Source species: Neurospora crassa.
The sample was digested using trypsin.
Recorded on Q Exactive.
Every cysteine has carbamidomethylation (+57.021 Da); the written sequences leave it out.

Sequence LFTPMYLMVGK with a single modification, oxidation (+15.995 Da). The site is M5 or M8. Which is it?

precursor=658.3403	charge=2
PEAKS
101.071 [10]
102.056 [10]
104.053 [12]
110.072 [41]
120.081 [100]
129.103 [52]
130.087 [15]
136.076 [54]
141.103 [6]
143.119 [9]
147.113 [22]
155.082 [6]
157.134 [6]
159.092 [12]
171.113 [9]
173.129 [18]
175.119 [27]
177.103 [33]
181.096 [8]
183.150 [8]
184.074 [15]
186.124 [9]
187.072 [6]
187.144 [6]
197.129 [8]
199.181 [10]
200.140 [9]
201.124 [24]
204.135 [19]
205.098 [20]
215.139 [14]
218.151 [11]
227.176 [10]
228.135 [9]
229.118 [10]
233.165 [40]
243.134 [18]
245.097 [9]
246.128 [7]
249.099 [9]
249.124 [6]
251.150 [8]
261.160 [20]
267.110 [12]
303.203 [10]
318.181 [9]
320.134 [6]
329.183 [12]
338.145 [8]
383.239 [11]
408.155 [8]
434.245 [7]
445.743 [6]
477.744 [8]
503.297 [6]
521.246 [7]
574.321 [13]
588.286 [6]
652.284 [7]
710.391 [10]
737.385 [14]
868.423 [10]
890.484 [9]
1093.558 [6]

The observation of y4 at 434.245 and y6 at 710.391 is consistent with M5 and inconsistent with M8. With the modification at M5, the peptide reads LFTPM(+15.99)YLMVGK.

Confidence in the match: 0.99
Assigned peaks: {"imm(F)": 120.081, "imm(Y)": 136.076, "y1-H2O": 129.103, "a2": 233.165, "y1": 147.113, "b2": 261.160, "y2": 204.135, "y1-NH3": 130.087, "imm(M)": 104.053, "y3": 303.203, "y6": 710.391, "y8-CH4SO": 890.484, "y2-H2O": 186.124, "y8^2": 477.744, "internal PM(+15.99)YL": 521.246, "y4": 434.245, "internal PM(+15.99)YLM": 652.284, "y8-CH4SO^2": 445.743, "b5-H2O": 588.286}